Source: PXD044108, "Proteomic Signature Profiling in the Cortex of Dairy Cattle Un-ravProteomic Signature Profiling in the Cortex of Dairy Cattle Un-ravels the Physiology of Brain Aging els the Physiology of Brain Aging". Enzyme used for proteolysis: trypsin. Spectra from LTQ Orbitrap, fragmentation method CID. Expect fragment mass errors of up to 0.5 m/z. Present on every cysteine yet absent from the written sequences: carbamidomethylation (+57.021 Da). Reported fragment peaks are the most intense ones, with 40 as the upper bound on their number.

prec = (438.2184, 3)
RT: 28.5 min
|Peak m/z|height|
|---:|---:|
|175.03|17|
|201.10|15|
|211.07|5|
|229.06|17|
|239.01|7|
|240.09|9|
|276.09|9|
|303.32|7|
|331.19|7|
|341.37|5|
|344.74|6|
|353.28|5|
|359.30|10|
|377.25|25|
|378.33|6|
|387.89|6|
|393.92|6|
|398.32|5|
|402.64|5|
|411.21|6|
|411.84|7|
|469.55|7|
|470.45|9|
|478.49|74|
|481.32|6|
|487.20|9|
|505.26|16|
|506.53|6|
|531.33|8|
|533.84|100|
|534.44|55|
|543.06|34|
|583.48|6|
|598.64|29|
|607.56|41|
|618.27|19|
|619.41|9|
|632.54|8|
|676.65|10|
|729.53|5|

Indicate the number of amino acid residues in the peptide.
11 residues.

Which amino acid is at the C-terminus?
Lysine, symbol K.

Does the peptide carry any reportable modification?
No, none.

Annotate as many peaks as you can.
359.30 y3 +PDK | 487.20 y4 +Q | 478.49 y8²⁺ | 543.06 y9²⁺ +E | 607.56 y10²⁺ +E | 229.06 b2 +VE | 533.84 y9-H2O²⁺ | 211.07 b2-H2O | 201.10 a2

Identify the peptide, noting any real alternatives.
VEEPQKDQPDK 99%

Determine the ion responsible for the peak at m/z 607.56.
The peak at m/z 607.56 comes from y10²⁺, that is, the last 10 residues (EEPQKDQPDK), charge 2+.